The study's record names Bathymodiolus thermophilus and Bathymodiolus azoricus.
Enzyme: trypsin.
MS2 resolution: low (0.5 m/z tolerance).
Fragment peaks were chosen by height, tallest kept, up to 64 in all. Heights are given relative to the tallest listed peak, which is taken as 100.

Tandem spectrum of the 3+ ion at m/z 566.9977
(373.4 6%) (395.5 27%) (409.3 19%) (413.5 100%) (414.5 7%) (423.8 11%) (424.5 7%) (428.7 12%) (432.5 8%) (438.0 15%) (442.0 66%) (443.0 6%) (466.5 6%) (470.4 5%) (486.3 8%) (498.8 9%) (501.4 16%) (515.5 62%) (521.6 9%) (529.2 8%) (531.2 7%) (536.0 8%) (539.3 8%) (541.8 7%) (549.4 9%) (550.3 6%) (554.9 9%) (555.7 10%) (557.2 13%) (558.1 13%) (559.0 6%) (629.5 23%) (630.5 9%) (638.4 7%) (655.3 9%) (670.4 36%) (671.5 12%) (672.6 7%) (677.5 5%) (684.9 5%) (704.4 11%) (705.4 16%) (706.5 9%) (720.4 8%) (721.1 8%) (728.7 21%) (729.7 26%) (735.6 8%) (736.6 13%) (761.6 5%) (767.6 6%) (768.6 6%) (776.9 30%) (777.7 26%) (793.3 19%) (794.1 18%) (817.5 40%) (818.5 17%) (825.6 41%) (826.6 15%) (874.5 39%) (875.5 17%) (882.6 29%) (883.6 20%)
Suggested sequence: none found